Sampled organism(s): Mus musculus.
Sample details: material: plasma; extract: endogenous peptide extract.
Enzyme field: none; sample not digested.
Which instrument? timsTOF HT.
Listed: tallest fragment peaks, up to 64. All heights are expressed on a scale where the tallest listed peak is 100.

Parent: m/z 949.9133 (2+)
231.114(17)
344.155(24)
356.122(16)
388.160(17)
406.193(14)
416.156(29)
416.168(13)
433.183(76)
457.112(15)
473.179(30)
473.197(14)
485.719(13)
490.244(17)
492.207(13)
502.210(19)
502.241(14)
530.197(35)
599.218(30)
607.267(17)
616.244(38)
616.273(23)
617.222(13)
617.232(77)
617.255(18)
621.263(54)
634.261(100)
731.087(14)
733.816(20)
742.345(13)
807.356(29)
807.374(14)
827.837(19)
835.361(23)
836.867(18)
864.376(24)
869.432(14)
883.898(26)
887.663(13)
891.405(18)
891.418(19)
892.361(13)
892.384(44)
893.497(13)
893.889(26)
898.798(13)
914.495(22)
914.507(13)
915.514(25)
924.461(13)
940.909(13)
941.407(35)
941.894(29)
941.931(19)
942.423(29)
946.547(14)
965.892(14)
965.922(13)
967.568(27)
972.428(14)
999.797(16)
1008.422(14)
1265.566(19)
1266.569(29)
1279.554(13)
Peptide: GGGNFGGSPGYGGGRGGYGGGGP
Conf.: 0.90
Calculated monoisotopic mass: 1897.8092 Da | Share of listed intensity explained: 49% | Bonds covered: 9 of 22 | Protein's organism: Mus musculus | Order not fixed by the main ion series: G6-S8, P9-G12, G13-R15, G16-Y18
Fragment assignments: y5 (344.155), b5-17 (416.156), b5 (433.183), b6-17 (473.179), b7-17 (530.197), b8-18 (616.244), b8-17 (617.232), y8 (621.263), b8 (634.261), y18^2+ (733.816), y19^2+ (807.356), b20^2+ (835.361), y20^2+ (864.376), y21-18^2+ (883.898), y11 (891.405), b22^2+ (892.384), precursor-18^2+ (940.909), precursor-17^2+ (941.407), b12 (1008.422), y15 (1265.566)